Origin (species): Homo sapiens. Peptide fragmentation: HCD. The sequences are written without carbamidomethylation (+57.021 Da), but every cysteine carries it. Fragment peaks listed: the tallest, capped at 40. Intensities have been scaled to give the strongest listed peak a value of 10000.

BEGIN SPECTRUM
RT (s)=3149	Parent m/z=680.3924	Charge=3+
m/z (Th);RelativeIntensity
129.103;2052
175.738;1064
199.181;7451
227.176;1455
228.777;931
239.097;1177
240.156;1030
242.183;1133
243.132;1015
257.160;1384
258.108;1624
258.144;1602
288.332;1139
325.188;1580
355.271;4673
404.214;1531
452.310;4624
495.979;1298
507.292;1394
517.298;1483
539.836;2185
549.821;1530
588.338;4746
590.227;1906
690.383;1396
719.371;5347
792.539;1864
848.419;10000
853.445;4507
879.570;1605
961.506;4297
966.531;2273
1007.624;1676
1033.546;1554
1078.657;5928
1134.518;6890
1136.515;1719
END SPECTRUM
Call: KLLPLNISQALEMALEQK [99%]
Mods: none
Elemental formula: C91H159N23O27S
Bonds covered: 11 of 17
From protein: Integrin beta-1-binding protein 2 (ITGB1BP2, Q9UKP3)
Protein positions: 112-129
Species: Homo sapiens
Precursor neutral mass: 2038.155 Da
Order taken from the database: K1-L2, P4-I7, E16-K18
Fragment matches: 129.103: y1-H2O; 199.181: int(LL-CO); 227.176: int(LL); 242.183: b2; 243.132: int(LE); 257.160: y2-H2O; 258.108: int(EQ); 258.144: y2-NH3; 325.188: int(PLN); 355.271: b3; 404.214: y3; 517.298: y4; 539.836: b10^2; 588.338: y5; 719.371: y6; 792.539: b7; 848.419: y7; 879.570: b8; 961.506: y8; 1007.624: b9; 1078.657: b10